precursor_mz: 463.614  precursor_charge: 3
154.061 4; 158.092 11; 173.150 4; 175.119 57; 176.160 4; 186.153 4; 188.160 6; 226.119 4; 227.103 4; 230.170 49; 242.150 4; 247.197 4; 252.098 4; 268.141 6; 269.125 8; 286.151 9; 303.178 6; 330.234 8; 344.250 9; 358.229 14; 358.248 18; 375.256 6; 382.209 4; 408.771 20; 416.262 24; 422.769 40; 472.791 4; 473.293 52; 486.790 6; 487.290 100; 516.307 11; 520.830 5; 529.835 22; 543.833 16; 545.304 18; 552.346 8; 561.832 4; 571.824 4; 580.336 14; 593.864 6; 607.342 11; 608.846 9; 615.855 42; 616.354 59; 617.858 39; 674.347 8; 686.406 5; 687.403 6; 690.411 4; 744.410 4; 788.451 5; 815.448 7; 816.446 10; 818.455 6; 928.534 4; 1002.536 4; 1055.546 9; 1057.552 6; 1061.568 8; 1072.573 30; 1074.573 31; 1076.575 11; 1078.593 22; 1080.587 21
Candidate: (+229.16)-QK(+229.16)EELQR
Probability correct: 60%
Next best: (+229.16)-K(+229.16)QEELQR, 40%
Matched peaks for the first candidate: 158.09 (y1-NH3+); 175.12 (y1+); 230.17 (cleaved tag); 286.15 (y2-NH3+); 303.18 (y2+); 330.23 (a1+); 358.23 (b1+); 358.25 (b2++); 416.26 (y3+); 422.77 (b3++); 487.29 (b4++); 516.31 (y6++); 543.83 (b5++); 545.30 (y4+); 616.35 (internal K(+229.16)EE); 674.35 (y5+)

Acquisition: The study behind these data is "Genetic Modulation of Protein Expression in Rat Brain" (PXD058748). Sample origin: Rattus norvegicus. Sample conditions: material: whole brain. The proteins had been digested by trypsin. Precursors were fragmented using HCD; instrument: Orbitrap Fusion.